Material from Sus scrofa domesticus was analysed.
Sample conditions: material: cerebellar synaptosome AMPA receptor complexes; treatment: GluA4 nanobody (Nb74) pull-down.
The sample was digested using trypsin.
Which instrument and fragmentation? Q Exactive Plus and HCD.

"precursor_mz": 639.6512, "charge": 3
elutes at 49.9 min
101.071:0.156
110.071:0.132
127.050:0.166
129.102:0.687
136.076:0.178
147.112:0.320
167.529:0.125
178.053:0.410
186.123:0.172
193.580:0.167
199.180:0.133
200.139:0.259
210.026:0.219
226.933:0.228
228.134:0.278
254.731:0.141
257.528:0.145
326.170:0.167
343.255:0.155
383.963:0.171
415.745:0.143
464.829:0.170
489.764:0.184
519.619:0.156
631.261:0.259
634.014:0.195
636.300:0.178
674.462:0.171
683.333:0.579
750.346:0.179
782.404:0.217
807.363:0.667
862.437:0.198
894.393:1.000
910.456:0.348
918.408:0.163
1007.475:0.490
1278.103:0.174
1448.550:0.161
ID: GDGKPLDVQLSGNC(+57.02)SLEK, probability 90%
Precursor mass error: +0.4 ppm; Share of listed intensity explained: 50%; Observed mass: 1915.932 Da; Cleavage: one end was not made by the enzyme
Matched peaks:
m/z 101.071: immonium Q
m/z 129.102: y1-H2O
m/z 147.112: y1
m/z 326.170: internal PLD
m/z 636.300: y5
m/z 683.333: b7
m/z 750.346: y6
m/z 782.404: b8
m/z 807.363: y7
m/z 894.393: y8
m/z 910.456: b9
m/z 1007.475: y9